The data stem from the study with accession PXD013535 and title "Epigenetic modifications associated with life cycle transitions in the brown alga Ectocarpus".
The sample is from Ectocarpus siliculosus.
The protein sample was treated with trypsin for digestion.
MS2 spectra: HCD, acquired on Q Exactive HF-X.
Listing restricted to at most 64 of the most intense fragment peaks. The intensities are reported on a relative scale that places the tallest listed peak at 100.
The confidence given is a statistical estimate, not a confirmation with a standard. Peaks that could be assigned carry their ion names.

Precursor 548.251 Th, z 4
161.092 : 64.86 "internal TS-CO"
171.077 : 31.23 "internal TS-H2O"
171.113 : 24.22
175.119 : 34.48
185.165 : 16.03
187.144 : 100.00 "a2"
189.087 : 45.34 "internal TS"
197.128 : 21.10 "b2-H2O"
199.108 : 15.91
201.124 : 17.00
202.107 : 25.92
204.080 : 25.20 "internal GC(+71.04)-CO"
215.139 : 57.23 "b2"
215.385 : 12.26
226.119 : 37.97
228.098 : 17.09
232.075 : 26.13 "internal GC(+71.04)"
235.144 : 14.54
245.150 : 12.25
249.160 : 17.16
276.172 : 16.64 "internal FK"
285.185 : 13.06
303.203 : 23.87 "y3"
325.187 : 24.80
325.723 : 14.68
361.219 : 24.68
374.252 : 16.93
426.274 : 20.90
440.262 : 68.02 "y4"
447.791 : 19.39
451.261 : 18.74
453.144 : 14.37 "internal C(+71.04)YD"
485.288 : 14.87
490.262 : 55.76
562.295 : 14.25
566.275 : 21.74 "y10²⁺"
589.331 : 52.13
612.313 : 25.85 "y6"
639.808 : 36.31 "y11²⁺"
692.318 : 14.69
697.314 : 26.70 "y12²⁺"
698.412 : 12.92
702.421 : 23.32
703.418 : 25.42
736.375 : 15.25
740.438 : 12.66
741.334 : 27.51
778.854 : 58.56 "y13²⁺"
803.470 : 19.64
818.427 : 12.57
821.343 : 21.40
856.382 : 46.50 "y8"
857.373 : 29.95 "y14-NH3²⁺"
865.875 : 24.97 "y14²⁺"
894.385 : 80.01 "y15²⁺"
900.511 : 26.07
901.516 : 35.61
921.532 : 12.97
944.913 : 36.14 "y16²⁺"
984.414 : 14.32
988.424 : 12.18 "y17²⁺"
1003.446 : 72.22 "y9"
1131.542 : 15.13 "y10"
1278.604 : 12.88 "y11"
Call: ITSTGC(+71.04)YDFKFDEGDHGVK
Estimated probability: 90%
PTMs: propionamide on C6
Molecular formula: C96H140N24O33S
Observed mass: 2188.975 Da